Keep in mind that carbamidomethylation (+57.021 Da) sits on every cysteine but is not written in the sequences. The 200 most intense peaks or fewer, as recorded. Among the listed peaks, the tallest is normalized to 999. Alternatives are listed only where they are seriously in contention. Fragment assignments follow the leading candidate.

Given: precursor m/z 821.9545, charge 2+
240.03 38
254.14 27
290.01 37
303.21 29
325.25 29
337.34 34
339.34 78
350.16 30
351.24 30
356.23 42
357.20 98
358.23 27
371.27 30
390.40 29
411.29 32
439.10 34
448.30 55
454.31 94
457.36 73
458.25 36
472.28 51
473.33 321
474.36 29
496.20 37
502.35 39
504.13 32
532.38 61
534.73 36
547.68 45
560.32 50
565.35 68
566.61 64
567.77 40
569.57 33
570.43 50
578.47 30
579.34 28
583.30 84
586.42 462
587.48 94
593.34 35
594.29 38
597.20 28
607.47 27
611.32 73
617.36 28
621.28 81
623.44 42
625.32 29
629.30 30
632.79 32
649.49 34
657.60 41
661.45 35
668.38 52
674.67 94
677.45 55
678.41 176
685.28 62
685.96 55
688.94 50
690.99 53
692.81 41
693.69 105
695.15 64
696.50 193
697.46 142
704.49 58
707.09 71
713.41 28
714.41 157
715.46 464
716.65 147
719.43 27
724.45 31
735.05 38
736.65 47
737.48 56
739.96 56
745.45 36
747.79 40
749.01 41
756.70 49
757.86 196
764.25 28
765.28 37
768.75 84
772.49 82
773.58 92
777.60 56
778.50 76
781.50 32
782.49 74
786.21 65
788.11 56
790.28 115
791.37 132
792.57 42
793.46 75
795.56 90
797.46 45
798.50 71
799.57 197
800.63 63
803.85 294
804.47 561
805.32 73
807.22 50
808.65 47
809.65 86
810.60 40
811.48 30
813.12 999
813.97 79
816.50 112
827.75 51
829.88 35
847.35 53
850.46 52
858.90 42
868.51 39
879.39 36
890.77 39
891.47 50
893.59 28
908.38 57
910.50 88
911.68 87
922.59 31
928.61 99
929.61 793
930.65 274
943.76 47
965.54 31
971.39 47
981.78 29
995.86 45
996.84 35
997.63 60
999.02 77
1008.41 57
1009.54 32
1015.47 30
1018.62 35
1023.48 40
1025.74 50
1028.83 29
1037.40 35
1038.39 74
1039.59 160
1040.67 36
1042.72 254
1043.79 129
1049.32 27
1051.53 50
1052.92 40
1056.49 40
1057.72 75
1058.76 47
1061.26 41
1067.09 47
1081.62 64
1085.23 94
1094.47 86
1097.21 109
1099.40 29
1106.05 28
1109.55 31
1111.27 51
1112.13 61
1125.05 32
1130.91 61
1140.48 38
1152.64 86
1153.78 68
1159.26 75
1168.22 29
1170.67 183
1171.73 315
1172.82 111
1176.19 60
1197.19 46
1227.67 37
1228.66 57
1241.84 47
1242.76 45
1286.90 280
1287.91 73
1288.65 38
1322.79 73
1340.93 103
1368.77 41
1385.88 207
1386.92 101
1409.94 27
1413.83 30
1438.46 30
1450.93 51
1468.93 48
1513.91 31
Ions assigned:
  303.21 y2
  339.34 b3-18
  357.20 b3
  358.23 b3 13C
  454.31 b4-18
  472.28 b4
  473.33 y4
  474.36 y4 13C
  583.30 b5-18
  586.42 y5
  587.48 y5 13C
  693.69 y12^2
  696.50 b6-18
  714.41 b6
  715.46 y6
  716.65 y6 13C
  798.50 y7-18
  799.57 y7-17 or a7
  813.12 precursor-18^2
  816.50 y7
  910.50 b8-18
  928.61 b8
  929.61 y8
  930.65 y8 13C
  1039.59 b9-18
  1040.67 b9-18 13C
  1042.72 y9
  1043.79 y9 13C
  1152.64 b10-18
  1170.67 b10
  1171.73 y10
  1172.82 y10 13C
  1227.67 b11
  1322.79 b12-18
  1340.93 b12
  1368.77 y12-17
  1385.88 y12
  1386.92 y12 13C
  1468.93 b13
  1513.91 y13
Suggested sequence: EKVDEILTELGIQR
Posterior probability: 99%
Modified residues: none
Molecular formula: C71H123N19O25
Monoisotopic mass: 1641.8938 Da
Error: +0.4 ppm
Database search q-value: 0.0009
Species: Acanthamoeba castellanii
Residues whose order the peaks leave open: none

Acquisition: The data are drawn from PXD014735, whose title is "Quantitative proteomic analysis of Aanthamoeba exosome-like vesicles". The sample material stems from Acanthamoeba castellanii. Experimental condition: strain: ATCC 30010; material: extracellular vesicles from culture supernatant; medium: PYG medium (proteose peptone yeast extract glucose); extract: exosome-like vesicle protein, trypsin digest, desalted. Peptides were generated by digestion with trypsin. Peptides were fragmented with CID and the spectra were recorded on LTQ Orbitrap. MS2 resolution: low (0.5 m/z tolerance).